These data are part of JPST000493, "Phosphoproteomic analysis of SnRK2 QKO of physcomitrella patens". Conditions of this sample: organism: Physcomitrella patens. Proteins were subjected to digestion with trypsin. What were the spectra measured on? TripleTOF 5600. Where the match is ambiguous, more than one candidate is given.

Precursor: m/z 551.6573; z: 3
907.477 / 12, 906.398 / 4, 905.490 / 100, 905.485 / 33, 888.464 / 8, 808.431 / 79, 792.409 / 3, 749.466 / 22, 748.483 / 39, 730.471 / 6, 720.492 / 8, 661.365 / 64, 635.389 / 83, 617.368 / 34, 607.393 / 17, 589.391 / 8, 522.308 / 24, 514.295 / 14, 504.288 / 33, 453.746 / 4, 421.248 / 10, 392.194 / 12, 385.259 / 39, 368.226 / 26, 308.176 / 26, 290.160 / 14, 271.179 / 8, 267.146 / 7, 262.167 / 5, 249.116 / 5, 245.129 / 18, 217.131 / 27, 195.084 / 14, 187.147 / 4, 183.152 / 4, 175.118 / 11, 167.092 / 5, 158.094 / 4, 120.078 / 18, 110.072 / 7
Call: HGLLTLIPFFEPIR (confidence 99%)
Mods: none | Monoisotopic mass: 1651.9450 Da | Precursor error: +3.1 ppm | Bond coverage: 10 of 13 | Measured neutral mass: 1651.950 Da
Matched peaks: 175.12 y1 | 385.26 y3 | 514.30 y4 | 661.37 y5 | 808.43 y6 | 905.49 y7 | 308.18 b3 | 421.25 b4 | 522.31 b5 | 635.39 b6 | 748.48 b7 | 158.09 y1-17 | 271.18 y2-17 | 368.23 y3-17 | 888.46 y7-17 | 290.16 b3-18 | 504.29 b5-18 | 617.37 b6-18 | 730.47 b7-18 | 167.09 a2 | 607.39 a6 | 245.13 internal PF | 110.07 imm(H) | 120.08 imm(F)